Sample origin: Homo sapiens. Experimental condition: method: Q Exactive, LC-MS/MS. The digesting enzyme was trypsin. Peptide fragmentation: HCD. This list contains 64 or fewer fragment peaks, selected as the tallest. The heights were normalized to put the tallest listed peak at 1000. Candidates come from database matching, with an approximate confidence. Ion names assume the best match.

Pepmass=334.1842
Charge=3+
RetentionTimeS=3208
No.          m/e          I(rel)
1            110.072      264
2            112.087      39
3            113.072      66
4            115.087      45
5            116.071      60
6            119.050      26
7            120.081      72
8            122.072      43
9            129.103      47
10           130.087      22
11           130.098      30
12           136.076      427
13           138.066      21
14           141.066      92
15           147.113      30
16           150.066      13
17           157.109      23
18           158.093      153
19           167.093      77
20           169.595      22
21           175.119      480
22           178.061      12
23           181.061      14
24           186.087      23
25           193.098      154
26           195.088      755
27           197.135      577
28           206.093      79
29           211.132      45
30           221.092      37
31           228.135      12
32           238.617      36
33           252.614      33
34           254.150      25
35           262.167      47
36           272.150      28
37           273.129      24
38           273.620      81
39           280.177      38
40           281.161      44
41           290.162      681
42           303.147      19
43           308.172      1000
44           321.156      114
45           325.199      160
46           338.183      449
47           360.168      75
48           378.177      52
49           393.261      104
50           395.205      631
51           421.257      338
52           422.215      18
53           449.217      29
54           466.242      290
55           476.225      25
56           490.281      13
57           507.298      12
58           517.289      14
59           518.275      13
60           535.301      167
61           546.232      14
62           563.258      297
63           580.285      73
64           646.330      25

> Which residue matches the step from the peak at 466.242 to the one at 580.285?
That is a gap of 114.043, so it matches asparagine (N) (residue mass 114.043).

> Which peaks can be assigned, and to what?
175.119 is y1 +R | 338.183 is y2 +Y | 169.595 is y2++ | 395.205 is y3 +G | 466.242 is y4 +A | 580.285 is y5 +N | 195.088 is b2 +HG | 308.172 is b3 +L | 421.257 is b4 +I | 211.132 is b4++ | 535.301 is b5 +N | 157.109 is y1-H2O | 158.093 is y1-NH3 | 321.156 is y2-NH3 | 378.177 is y3-NH3 | 449.217 is y4-NH3 | 563.258 is y5-NH3 | 290.162 is b3-H2O | 517.289 is b5-H2O | 518.275 is b5-NH3 | 646.330 is b7-NH3 | 167.093 is a2 | 280.177 is a3 | 393.261 is a4 | 186.087 is int. NA | 193.098 is int. GY-CO | 221.092 is int. GY | 228.135 is int. IN | 110.072 is imm H | 112.087 is imm R-NH3 | 136.076 is imm Y

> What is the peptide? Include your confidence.
1. HGLINAGYR 99%

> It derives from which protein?
Sarcosine dehydrogenase, mitochondrial (SARDH, Q9UL12), residues 758 to 766.

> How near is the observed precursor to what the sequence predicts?
Error in ppm: +5.7 (calculated m/z 334.1823).